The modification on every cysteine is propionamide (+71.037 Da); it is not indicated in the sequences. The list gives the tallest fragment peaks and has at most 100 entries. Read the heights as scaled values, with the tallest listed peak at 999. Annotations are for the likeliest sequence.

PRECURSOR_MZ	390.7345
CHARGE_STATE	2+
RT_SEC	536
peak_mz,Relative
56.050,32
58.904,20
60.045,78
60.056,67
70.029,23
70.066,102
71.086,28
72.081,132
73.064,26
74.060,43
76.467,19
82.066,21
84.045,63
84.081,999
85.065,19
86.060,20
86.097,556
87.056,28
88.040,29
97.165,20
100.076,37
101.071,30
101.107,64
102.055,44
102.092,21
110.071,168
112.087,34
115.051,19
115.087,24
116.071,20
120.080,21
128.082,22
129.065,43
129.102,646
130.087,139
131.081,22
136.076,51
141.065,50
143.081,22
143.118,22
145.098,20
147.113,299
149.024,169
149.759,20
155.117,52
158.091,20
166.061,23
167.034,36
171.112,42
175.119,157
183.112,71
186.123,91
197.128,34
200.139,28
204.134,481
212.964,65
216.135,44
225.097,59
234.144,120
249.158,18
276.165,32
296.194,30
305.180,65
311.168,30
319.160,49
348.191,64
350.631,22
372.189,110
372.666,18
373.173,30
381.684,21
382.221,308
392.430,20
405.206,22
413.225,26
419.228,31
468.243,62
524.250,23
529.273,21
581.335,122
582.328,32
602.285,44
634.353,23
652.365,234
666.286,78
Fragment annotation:
* 60.045 = imm(S)
* 84.081 = imm(K-17)
* 86.097 = imm(L/I)
* 101.107 = a1
* 129.102 = y1-18
* 130.087 = y1-17
* 136.076 = imm(Y)
* 147.113 = y1
* 183.112 = b2-17
* 200.139 = b2
* 216.135 = y2-18
* 234.144 = y2
* 296.194 = b3-17
* 305.180 = y3
* 348.191 = int(AIY)
* 382.221 = p-17^2
* 419.228 = int(AIYA)
* 468.243 = y4
* 634.353 = b6
* 652.365 = y6
Best match: KAIYASK [50%]; KALYASK [50%]

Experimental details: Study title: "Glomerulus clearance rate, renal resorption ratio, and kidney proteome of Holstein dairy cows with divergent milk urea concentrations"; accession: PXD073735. The sample is from Bos taurus. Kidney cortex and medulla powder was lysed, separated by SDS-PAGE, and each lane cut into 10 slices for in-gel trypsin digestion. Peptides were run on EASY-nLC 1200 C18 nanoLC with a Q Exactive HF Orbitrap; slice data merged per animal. Experimental condition: strain: German Holstein; material: kidney cortex and medulla; medium: total mixed ration, 15% crude protein. The digestion used trypsin. Instrument for these spectra: Q Exactive HF.